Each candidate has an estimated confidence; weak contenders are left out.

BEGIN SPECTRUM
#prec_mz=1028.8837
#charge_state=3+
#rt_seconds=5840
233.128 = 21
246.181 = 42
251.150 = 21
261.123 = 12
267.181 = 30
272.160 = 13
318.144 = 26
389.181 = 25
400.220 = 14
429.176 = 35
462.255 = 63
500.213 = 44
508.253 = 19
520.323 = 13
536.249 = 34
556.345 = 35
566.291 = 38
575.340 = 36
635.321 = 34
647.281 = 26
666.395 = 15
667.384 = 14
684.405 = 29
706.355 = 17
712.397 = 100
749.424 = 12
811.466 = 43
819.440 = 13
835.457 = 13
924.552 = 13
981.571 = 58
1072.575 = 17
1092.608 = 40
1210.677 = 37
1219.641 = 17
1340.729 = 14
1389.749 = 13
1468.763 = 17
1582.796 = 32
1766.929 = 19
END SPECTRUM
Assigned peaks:
233.128 → internal PY-CO
246.181 → y2
251.150 → internal HI
261.123 → internal PY
267.181 → b3-H2O
272.160 → internal TGI
318.144 → internal PYG
389.181 → internal QPY
400.220 → internal TGIQ
462.255 → y4
536.249 → internal PYGAF
556.345 → b6
575.340 → y5
635.321 → internal PYGAFV
666.395 → b7-H2O
684.405 → b7
712.397 → y6
811.466 → y7
924.552 → y8
981.571 → y9
1072.575 → b11
1092.608 → y10-NH3
1210.677 → y11
1219.641 → b12
1389.749 → b14
1468.763 → y13
1582.796 → y14
1766.929 → y16
Call: GKVTGIQPYGAFVALNEETQGLVHISEVK, 99%
Formula: C139H222N36O43
Intensity explained: 77%
Organism: Priestia megaterium
Neutral mass: 3083.629 Da

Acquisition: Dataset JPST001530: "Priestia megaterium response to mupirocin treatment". Sample from Priestia megaterium NBRC 15308 = ATCC 14581. Proteomic analysis of Priestia megaterium cells on a Q Exactive mass spectrometer. Conditions of this sample: strain: NBRC 15308 (ATCC 14581). Peptides were generated by digestion with trypsin. What were the spectra measured on? Q Exactive.